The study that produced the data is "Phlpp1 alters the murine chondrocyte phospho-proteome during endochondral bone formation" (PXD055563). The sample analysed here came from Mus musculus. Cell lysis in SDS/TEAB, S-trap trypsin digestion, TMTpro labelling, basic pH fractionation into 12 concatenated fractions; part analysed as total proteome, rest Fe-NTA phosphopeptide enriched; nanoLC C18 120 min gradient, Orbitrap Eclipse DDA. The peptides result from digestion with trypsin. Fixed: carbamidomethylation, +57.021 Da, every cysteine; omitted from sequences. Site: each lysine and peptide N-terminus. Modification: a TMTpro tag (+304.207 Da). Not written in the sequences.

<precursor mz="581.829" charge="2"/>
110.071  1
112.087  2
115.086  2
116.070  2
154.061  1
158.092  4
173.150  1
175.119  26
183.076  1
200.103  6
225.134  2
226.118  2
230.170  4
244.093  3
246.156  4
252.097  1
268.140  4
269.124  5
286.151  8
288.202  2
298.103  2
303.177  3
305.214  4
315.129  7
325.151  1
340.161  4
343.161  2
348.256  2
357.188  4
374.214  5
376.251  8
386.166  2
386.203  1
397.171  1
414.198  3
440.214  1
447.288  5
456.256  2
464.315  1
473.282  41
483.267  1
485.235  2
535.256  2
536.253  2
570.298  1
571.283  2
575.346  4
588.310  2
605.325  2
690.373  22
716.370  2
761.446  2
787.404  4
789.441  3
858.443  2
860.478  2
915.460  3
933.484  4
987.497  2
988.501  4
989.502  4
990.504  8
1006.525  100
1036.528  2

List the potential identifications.
AAQDVAQR
Estimated confidence: 0.99

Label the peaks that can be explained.
| m/z | ion |
|---|---|
| 112.09 | immonium R-NH3 |
| 158.09 | y1-NH3 |
| 175.12 | y1 |
| 200.10 | int. AQ |
| 244.09 | int. QD |
| 286.15 | y2-NH3 |
| 303.18 | y2 |
| 305.21 | tag ion |
| 315.13 | int. AQD |
| 343.16 | int. QDV |
| 348.26 | a1 |
| 357.19 | y3-NH3 |
| 374.21 | y3 |
| 376.25 | b1 |
| 414.20 | int. AQDV |
| 447.29 | b2 |
| 456.26 | y4-NH3 |
| 473.28 | y4 |
| 570.30 | y5-H2O |
| 571.28 | y5-NH3 |
| 575.35 | b3 |
| 588.31 | y5 |
| 690.37 | b4 |
| 716.37 | y6 |
| 761.45 | a5 |
| 787.40 | y7 |
| 789.44 | b5 |
| 860.48 | b6 |

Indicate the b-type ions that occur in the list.
b1, b2, b3, b4, b5 and b6.

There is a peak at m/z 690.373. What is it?
The peak at m/z 690.373 is the ion b4, which here means the first 4 residues (AAQD), charge 1+.

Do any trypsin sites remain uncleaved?
Zero missed sites.